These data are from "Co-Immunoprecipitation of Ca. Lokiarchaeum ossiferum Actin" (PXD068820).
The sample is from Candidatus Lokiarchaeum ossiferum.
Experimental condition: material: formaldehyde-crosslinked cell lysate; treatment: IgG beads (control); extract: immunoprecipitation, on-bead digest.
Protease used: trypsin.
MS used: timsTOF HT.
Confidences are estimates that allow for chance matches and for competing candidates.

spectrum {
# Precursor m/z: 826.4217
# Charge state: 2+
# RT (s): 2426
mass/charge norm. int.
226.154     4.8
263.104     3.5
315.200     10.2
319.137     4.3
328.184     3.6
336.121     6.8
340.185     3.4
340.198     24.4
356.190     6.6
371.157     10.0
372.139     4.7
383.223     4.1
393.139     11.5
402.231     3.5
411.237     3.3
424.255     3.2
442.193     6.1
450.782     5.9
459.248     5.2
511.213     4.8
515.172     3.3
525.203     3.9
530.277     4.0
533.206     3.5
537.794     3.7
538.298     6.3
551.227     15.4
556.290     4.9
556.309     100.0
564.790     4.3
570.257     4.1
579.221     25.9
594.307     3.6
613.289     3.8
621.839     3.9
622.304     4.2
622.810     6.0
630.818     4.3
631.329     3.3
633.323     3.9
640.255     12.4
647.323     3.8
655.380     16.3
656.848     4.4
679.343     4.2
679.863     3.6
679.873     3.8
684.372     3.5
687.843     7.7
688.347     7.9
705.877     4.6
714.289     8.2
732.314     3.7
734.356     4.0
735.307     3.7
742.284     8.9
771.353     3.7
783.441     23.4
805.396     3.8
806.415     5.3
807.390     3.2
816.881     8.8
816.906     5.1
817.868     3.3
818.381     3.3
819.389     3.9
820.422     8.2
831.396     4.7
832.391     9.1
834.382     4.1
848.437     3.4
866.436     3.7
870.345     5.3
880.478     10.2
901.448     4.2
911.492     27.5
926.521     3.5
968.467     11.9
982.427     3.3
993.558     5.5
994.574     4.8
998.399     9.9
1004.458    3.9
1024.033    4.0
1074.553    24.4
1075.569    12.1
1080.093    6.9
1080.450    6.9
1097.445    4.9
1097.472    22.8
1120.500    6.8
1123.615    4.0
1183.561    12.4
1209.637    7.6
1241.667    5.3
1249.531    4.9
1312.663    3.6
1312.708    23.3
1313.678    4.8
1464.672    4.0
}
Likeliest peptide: GGQIISQYATLDETR - 99%
Elemental formula: C70H114N20O26
Share of listed intensity explained: 20%
Bonds covered: 7 of 14
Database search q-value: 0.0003
Organism: Candidatus Lokiarchaeum
Precursor neutral mass: 1650.829 Da
Order not fixed by the main ion series: G1-I4, L11-R15
Fragment assignments: 633.323: y5, 734.356: y6, 805.396: y7, 968.467: y8, 1183.561: y10, 356.190: b4, 556.309: b6, 684.372: b7, 538.298: b6-H2O, 901.448: b9-NH3